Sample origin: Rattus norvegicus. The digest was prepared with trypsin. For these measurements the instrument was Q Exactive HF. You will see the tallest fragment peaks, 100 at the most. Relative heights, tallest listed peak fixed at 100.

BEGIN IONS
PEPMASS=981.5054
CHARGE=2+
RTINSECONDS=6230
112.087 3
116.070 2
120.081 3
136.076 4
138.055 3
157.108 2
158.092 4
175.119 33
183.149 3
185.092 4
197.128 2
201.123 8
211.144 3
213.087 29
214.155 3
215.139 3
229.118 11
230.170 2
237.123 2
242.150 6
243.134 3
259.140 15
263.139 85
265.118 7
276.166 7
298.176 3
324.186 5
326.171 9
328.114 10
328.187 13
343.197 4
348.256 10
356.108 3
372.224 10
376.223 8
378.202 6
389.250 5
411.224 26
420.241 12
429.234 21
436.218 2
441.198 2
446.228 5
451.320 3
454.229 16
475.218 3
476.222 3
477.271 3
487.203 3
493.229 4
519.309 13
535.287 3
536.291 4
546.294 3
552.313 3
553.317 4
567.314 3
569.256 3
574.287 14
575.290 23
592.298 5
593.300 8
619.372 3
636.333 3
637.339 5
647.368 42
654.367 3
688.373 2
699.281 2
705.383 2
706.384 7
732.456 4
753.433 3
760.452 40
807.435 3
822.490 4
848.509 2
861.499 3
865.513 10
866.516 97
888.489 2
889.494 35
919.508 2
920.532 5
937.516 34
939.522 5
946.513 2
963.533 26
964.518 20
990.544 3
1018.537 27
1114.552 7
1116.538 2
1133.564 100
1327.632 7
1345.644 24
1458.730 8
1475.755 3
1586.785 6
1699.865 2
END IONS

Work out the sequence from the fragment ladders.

Precursor m/z 981.5054 at 2+ works out to 1960.996 Da neutral mass.

The b series goes from the N-terminus, and its starting value is a proton (1.007):
b1 420.241: +419.234 = D with the terminal +304.21
b2 519.309: +99.068 = V
b3 647.368: +128.059 = Q
b4 760.452: +113.084 = L/I
b5 889.494: +129.042 = E
b6 1018.537: +129.043 = E
b7 1133.564: +115.027 = D
b9 1345.644: +212.080 = a gap, perhaps D + P
b10 1458.730: +113.086 = L/I
b11 1586.785: +128.055 = Q
b12 1699.865: +113.080 = L/I
Last b -> MH+ - H2O (whole peptide): 244.13 = a gap, perhaps F + P, or L/I + M

Putting the steps together: [TMTpro]-DVQLEED[gap 212.080]LQL[gap 244.13]. This is not a full sequence. Leu and Ile weigh the same, so both are written L.

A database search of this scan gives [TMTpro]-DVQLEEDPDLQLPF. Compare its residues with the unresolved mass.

PD accounts for the 212.080 gap (calc. 212.080).
PF accounts for the 244.13 gap (calc. 244.121).
Total: 1960.995 Da calculated, 1960.996 Da from the precursor.

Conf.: very strong, 99%
Annotated peaks: 263.139 (y2), 376.223 (y3), 420.241 (b1), 519.309 (b2), 647.368 (b3), 760.452 (b4), 889.494 (b5), 1018.537 (b6), 1133.564 (b7), 1345.644 (b9), 1458.730 (b10), 1586.785 (b11), 1699.865 (b12), 1116.538 (b7-NH3), 1327.632 (b9-H2O), 619.372 (a3), 732.456 (a4), 861.499 (a5), 990.544 (a6), 326.171 (PDL internal), 328.114 (DPD internal), 441.198 (DPDL internal), 454.229 (PDLQ internal), 487.203 (LEED internal), 567.314 (PDLQL internal), 120.081 (F immonium)